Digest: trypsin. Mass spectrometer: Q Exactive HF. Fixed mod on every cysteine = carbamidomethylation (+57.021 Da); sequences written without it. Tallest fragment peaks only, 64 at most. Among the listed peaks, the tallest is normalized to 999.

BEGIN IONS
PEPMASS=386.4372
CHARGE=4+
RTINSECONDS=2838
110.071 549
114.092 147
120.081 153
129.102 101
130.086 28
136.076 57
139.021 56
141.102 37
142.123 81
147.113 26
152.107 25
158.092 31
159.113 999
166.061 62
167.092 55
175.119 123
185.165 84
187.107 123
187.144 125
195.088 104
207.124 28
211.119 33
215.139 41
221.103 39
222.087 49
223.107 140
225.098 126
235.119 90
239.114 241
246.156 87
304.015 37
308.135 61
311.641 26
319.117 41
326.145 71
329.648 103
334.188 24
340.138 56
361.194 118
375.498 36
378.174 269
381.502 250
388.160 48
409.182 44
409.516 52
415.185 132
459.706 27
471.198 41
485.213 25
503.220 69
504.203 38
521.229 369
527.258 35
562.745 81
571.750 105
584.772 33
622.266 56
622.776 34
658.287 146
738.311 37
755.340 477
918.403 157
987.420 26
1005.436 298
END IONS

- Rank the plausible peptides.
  {"SVITHSYPHCWR": "confident"}

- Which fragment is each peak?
  m/z 175.119: y1
m/z 361.194: y2
m/z 521.229: y3
m/z 658.287: y4
m/z 329.648: y4++
m/z 755.340: y5
m/z 378.174: y5++
m/z 918.403: y6
m/z 459.706: y6++
m/z 1005.436: y7
m/z 503.220: y7++
m/z 571.750: y8++
m/z 381.502: y8+++
m/z 415.185: y9+++
m/z 311.641: y9++++
m/z 187.107: b2
m/z 158.092: y1-NH3
m/z 504.203: y3-NH3
m/z 738.311: y5-NH3
m/z 987.420: y7-H2O
m/z 562.745: y8-H2O++
m/z 159.113: a2
m/z 187.144: internal IT-CO
m/z 207.124: internal PH-CO
m/z 211.119: internal TH-CO
m/z 215.139: internal IT
m/z 221.103: internal TH-H2O
m/z 225.098: internal HS
m/z 235.119: internal PH
m/z 239.114: internal TH
m/z 308.135: internal THS-H2O
m/z 326.145: internal THS
m/z 388.160: internal HSY
m/z 485.213: internal HSYP
m/z 110.071: Imm-H
m/z 136.076: Imm-Y